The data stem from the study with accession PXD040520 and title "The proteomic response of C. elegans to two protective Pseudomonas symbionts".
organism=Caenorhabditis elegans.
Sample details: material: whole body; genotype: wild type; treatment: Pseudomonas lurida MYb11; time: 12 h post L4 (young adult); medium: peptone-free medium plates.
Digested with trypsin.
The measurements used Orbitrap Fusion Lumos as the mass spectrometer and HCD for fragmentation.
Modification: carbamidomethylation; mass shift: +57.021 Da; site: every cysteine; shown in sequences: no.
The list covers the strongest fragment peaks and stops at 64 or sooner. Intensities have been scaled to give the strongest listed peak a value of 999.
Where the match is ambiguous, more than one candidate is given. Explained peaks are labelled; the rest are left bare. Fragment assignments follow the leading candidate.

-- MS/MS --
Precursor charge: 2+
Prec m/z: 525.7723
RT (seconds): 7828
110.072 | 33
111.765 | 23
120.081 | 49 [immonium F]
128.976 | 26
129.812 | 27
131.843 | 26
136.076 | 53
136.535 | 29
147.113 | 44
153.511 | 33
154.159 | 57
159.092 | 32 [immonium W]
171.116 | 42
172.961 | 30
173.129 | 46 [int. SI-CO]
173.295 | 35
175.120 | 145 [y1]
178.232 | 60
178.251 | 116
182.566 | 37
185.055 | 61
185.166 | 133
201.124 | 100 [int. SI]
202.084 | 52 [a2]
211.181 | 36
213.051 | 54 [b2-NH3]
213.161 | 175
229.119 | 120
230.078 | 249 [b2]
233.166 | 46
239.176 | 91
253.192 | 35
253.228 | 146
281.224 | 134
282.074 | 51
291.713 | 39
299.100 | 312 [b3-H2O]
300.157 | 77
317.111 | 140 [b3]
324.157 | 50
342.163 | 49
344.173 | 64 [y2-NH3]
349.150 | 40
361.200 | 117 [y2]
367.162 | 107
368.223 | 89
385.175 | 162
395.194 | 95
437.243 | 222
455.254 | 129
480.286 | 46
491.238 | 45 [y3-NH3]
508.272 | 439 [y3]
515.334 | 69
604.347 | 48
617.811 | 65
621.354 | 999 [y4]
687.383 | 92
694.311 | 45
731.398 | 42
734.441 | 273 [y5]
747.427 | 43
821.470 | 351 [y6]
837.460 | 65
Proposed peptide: DNSIIFWR
Certainty: secure, 99%
Theoretical neutral mass: 1049.5294 Da
Mass error: +0.6 ppm
Explained intensity: 51%
Cleavages seen: 6 of 7
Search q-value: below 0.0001
Organism: Caenorhabditis elegans
Order not fixed by the main ion series: D1-N2